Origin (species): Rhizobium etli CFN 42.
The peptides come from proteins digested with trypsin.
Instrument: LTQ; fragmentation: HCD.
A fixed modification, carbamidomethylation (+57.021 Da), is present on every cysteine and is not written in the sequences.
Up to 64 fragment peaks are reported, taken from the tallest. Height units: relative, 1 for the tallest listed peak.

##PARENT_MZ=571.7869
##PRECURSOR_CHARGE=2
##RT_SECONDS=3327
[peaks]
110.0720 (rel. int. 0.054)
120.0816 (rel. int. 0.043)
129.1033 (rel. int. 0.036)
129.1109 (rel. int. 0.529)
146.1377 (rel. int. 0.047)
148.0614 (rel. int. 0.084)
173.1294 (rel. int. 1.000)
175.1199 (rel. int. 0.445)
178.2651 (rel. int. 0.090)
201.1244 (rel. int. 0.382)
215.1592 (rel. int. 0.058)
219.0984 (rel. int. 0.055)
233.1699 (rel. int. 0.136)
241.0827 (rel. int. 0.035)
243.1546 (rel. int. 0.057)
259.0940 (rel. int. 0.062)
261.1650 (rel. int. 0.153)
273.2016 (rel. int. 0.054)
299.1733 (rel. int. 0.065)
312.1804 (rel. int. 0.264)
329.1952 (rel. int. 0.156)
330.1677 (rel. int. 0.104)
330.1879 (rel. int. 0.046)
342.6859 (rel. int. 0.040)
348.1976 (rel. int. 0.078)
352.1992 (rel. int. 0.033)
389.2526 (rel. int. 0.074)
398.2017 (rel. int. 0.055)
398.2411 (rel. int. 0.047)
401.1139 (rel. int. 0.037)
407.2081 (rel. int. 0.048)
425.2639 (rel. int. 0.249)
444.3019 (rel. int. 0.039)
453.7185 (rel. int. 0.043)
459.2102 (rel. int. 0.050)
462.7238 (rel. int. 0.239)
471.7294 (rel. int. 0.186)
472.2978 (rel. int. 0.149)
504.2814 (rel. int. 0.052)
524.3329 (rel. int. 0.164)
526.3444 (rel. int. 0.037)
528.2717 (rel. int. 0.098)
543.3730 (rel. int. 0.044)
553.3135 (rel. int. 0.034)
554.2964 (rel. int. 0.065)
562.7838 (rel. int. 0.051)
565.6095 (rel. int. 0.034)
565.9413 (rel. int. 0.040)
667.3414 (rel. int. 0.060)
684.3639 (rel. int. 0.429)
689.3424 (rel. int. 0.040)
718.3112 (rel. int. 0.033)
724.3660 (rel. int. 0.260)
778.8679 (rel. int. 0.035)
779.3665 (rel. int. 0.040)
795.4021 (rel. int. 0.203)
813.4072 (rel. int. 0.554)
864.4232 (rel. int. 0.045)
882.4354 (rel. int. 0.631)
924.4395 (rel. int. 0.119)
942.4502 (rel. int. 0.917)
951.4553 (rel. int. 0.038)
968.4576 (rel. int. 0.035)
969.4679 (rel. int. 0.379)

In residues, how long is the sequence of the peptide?
It contains 9 residues.

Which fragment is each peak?
immonium H	110.0720
a2	173.1294
y1	175.1199
b2	201.1244
int(EE-H2O)	241.0827
int(EE)	259.0940
y2	312.1804
b3	330.1677
y5 2+	342.6859
y6-H2O 2+	398.2017
y6 2+	407.2081
y3	425.2639
b4	459.2102
y7-H2O 2+	462.7238
y7 2+	471.7294
y4	524.3329
y8 2+	528.2717
parent-H2O 2+	562.7838
y5-NH3	667.3414
y5	684.3639
b6	718.3112
y6-H2O	795.4021
y6	813.4072
y7-H2O	924.4395
y7	942.4502
b8	968.4576

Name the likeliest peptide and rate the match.
SLEECVIHR
Estimated probability: 0.99

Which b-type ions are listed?
b2, b3, b4, b6 and b8.

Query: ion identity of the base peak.
That's a2 at m/z 173.1294, in other words the first 2 residues (SL), charge 1+, minus CO.